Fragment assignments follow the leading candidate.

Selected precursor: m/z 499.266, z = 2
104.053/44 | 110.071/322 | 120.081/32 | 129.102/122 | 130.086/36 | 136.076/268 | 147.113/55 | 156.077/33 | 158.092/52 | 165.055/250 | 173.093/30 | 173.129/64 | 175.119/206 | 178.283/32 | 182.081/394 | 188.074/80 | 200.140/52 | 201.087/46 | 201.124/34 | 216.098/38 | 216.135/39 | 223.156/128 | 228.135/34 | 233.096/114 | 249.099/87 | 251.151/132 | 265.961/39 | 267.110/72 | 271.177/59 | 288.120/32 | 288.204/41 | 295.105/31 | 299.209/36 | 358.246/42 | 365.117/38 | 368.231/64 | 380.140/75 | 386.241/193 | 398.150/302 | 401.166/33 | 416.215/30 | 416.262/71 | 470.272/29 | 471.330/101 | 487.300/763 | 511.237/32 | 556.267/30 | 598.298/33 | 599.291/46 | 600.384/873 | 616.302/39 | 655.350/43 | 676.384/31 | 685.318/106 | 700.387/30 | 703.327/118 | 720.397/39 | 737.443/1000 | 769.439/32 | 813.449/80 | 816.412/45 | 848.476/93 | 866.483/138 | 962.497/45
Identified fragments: y1 = 175.119 | y2 = 288.204 | y3 = 416.262 | y4 = 487.300 | y5 = 600.384 | y6 = 737.443 | y7 = 866.483 | b3 = 398.150 | b4 = 511.237 | y1-NH3 = 158.092 | y2-NH3 = 271.177 | y4-NH3 = 470.272 | y7-H2O = 848.476 | b3-H2O = 380.140 | a2 = 233.096 | int HL-CO = 223.156 | int EH-H2O = 249.099 | int HL = 251.151 | int EH = 267.110 | Imm-M = 104.053 | Imm-H = 110.071
Likeliest peptide: MEHLAQLR (99%)
Mods: none | Protein: Ribosomal RNA-processing protein 7 homolog A (Rrp7a, Q9D1C9) | Species: Mus musculus | Measured neutral mass: 996.517 Da

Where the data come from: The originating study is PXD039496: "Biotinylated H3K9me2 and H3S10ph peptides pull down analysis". The sample is from Mus musculus. Experimental condition: strain: EGFP-SSC cell line; material: spermatogonial stem cell lysate; treatment: H3S10ph peptide bait; time: 48 h differentiation co-culture; extract: biotin-streptavidin peptide pull-down, on-bead digest. Proteins were cut into peptides with trypsin. The data come from Orbitrap Fusion Lumos. These are deconvoluted peaks, so an ion of higher charge, the precursor included, can appear at its 1+ m/z.